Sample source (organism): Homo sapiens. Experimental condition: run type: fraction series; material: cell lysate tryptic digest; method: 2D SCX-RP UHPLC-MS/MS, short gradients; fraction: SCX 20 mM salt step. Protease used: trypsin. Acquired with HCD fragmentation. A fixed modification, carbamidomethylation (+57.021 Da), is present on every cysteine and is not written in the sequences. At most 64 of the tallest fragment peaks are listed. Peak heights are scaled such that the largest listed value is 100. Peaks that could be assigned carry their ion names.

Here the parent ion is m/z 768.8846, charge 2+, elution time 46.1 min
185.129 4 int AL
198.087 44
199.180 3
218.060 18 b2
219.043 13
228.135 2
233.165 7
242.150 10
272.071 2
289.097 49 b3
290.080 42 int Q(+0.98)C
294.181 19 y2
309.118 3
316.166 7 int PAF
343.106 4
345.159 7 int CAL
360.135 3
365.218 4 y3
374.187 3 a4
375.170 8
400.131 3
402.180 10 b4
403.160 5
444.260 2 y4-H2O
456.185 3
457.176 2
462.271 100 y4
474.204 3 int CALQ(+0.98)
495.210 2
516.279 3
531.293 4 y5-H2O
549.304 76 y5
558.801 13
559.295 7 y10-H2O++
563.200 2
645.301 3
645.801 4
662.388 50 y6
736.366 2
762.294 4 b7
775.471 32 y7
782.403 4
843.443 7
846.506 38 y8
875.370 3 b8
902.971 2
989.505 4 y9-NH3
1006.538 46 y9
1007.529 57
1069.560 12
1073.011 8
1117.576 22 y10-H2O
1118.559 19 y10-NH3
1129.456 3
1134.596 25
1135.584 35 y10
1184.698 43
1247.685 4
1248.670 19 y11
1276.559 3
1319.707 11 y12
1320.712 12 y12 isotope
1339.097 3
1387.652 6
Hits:
#1 GCALQ(+0.98)CAILSPAFK (confidence 99%)
Molecular formula: C67H109N17O20S2 | Calculated monoisotopic mass: 1535.7476 Da | Error: +4.6 ppm | Observed mass: 1535.755 Da